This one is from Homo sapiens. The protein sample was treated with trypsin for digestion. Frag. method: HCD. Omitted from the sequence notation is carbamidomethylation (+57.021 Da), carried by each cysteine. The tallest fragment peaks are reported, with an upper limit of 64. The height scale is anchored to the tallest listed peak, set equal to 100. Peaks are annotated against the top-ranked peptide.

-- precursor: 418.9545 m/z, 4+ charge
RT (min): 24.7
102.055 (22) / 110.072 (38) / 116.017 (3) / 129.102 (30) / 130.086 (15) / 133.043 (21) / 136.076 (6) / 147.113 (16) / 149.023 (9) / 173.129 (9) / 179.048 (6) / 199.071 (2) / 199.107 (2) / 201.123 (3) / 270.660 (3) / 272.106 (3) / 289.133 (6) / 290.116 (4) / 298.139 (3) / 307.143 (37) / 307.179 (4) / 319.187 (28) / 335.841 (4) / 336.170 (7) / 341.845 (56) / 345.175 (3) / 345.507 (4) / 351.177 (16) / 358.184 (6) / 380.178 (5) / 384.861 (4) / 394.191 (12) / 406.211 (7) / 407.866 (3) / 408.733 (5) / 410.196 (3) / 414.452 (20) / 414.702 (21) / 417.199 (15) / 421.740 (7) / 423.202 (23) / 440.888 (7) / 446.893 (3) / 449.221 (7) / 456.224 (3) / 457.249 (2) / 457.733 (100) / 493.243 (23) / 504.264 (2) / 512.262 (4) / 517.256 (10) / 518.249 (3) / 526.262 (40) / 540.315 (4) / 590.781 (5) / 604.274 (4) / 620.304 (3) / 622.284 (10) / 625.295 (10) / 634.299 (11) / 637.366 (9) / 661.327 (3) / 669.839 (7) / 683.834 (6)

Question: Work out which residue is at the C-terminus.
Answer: Lysine [K].

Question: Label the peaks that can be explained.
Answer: 147.113 [y1+], 307.143 [y2+], 406.211 [y3+], 493.243 [y4+], 622.284 [y5+], 380.178 [y6++], 358.184 [b3+], 457.249 [b4+], 307.179 [b5++], 457.733 [b7++], 526.262 [b8++], 351.177 [b8+++], 590.781 [b9++], 394.191 [b9+++], 634.299 [b10++], 423.202 [b10+++], 683.834 [b11++], 456.224 [b11+++], 129.102 [y1-H2O+], 130.086 [y1-NH3+], 289.133 [y2-H2O+], 290.116 [y2-NH3+], 604.274 [y5-H2O+], 449.221 [b7-NH3++], 517.256 [b8-H2O++], 625.295 [b10-H2O++], 414.452 [parent-H2O++++], 414.702 [parent-NH3++++], 102.055 [E immonium], 110.072 [H immonium], 133.043 [C(cam) immonium]

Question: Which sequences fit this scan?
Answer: RSNVRWDHESVCK - high

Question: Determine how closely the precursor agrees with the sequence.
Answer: Error -0.6 ppm vs. calculated m/z 418.9548.

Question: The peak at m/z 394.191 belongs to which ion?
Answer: The ion observed at m/z 394.191 is b9+++. It represents the first 9 residues (RSNVRWDHE), charge 3+.

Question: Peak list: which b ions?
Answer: b3, b4, b5, b7, b8, b9, b10 and b11.

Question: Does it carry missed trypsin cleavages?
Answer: Missed after R1 and R5; count 2.